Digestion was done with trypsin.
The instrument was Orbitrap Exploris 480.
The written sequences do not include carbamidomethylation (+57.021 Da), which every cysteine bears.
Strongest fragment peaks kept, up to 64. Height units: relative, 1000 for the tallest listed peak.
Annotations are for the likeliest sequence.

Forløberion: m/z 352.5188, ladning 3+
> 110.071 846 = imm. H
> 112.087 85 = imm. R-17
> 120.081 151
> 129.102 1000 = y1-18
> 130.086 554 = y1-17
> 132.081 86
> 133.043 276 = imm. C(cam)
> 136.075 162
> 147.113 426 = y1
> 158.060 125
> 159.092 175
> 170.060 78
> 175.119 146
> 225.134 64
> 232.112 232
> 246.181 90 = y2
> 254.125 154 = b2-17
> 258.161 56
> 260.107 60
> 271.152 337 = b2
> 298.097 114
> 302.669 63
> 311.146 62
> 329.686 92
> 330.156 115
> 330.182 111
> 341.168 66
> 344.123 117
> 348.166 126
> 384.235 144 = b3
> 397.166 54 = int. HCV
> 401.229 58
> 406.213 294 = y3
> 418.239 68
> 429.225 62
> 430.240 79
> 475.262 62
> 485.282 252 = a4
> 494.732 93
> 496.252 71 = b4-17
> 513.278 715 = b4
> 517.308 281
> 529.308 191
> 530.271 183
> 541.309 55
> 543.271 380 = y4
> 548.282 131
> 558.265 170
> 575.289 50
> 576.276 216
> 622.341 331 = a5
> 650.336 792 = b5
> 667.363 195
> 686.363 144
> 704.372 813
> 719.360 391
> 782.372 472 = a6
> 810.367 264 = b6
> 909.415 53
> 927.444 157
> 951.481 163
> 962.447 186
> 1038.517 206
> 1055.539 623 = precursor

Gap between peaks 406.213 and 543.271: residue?
Here the gap is 137.058, a match for histidine (H) with its residue mass of 137.059.

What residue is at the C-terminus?
K, lysine.

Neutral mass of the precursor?
1054.535 Da, where the mass equals 3 times (m/z − 1.00728).

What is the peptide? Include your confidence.
NRLEHCVK
Match confidence: 0.99
Not ruled out: none